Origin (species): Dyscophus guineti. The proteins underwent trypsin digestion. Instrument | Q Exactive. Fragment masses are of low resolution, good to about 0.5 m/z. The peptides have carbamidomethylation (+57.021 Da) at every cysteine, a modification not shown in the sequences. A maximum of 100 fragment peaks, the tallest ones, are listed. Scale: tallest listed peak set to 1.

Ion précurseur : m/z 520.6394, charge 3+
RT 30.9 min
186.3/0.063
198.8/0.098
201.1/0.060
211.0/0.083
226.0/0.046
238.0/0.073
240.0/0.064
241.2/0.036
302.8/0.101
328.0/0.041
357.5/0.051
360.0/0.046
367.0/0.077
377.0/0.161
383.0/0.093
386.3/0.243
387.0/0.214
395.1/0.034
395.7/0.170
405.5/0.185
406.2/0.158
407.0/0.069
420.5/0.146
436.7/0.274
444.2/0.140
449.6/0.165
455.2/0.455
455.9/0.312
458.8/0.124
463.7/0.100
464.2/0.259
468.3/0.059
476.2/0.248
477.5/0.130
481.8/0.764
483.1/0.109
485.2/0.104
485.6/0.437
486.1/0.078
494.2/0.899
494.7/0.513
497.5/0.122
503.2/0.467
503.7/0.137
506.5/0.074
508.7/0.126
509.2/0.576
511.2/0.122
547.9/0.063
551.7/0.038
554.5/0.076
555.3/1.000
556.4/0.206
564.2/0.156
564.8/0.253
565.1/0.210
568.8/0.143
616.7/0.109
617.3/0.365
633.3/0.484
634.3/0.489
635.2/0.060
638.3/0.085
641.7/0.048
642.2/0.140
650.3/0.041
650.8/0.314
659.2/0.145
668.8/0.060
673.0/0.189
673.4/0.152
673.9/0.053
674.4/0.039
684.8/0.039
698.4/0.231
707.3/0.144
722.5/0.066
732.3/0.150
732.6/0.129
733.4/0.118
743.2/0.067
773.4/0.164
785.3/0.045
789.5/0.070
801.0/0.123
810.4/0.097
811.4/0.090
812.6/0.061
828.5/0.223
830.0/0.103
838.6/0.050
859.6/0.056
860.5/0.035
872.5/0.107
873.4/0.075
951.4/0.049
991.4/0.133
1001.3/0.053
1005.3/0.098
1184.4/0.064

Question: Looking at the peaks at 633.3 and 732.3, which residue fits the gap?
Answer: The match is valine (V): gap 99.0, residue mass 99.1.

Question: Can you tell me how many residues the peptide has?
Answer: Length: 15 residues.

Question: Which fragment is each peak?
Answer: 555.3 y5, 828.5 y8 +GSE, 464.2 y9++ +V, 633.3 b6, 732.3 b7 +V, 789.5 b8 +G, 395.7 b8++, 1005.3 b10 +SE, 503.2 b10++, 650.8 b13++ +PVV, 707.3 b14++ +I, 494.2 b10-H2O++, 698.4 b14-H2O++, 386.3 y7++ or b8-H2O++, 556.4 y5 isotope

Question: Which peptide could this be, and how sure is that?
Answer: {"VPIPPEVGSEPVVIK": "99%"}

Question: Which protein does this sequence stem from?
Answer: PRIT domain-containing protein (A0AAU7BBB6), residues 157 to 171.